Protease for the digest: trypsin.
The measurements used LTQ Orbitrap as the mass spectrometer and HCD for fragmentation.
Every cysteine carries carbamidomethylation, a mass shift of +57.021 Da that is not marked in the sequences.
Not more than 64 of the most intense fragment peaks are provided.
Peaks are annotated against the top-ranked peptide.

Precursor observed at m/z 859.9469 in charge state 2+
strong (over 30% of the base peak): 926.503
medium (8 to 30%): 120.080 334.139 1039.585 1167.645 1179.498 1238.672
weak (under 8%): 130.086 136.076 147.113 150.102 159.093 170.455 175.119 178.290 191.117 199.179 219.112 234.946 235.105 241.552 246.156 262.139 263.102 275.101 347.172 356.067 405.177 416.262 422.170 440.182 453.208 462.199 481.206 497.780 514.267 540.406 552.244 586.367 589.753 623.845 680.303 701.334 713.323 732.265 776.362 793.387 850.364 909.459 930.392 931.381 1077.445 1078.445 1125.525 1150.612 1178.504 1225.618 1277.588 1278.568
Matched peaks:
y_1 +R 175.119
y_2 +A 246.156
y_4 +GL 416.262
y_6 +GI 586.367
y_9 +PNE 926.503
y_10 +I 1039.585
y_11 +Q 1167.645
y_12 +A 1238.672
b_2 +AF 219.112
b_3 +D 334.139
b_4 +F 481.206
b_5 +A 552.244
b_6 +Q 680.303
b_7 +I 793.387
y_11-NH3 1150.612
b_7-NH3 776.362
a_2 191.117
int(FD-CO) 235.105
int(FD) 263.102
int(FAQ) 347.172
int(DFAQ) 462.199
imm. F 120.080
Sequence: AFDFAQIPNEGIGLAR, probability 99%
Modified residues: none; Mass error: +0.3 ppm; Bond coverage: 10 of 15; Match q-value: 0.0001; Precursor neutral mass: 1717.879 Da